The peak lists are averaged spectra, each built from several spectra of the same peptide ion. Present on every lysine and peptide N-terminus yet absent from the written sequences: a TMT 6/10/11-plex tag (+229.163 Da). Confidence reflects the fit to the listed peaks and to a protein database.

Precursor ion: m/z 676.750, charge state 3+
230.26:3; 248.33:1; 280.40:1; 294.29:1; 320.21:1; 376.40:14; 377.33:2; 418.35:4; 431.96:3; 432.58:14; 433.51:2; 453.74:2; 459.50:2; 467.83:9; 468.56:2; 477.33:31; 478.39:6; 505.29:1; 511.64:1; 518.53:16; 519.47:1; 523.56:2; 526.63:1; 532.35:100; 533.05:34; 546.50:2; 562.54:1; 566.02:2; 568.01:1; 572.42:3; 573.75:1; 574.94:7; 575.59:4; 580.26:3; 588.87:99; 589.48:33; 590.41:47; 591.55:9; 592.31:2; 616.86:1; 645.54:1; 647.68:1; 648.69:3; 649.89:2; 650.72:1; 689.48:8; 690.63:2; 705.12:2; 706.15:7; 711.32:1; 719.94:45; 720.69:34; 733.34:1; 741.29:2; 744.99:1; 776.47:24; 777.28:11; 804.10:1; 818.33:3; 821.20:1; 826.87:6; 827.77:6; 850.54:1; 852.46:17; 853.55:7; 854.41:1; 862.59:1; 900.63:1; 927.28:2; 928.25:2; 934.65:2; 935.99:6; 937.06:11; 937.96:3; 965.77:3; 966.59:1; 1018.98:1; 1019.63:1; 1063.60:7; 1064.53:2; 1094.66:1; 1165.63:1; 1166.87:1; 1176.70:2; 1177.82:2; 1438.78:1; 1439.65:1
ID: KFEAEIYVLTK
ID confidence: 0.99
PTMs: only the fixed ones
Chemical formula: C88[13C]12H161N16[15N]3O24
Monoisotopic mass: 2027.2275 Da
Intensity explained: 64%
Ions assigned:
* 376.40 = y1
* 477.33 = y2
* 590.41 = y3
* 689.48 = y4
* 852.46 = y5
* 965.77 = y6
* 432.58 = b3²⁺
* 467.83 = b4²⁺
* 1063.60 = b5
* 532.35 = b5²⁺
* 588.87 = b6²⁺
* 719.94 = b8²⁺
* 776.47 = b9²⁺
* 826.87 = b10²⁺
* 572.42 = y3-H2O
* 377.33 = y1 M+1
* 478.39 = y2 M+1
* 591.55 = y3 M+1
* 690.63 = y4 M+1
* 853.55 = y5 M+1
* 966.59 = y6 M+1
* 1064.53 = b5 M+1

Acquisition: Organism of origin: Zea mays. Ion dissociation was performed by CID. Expect fragment mass errors of up to 0.5 m/z.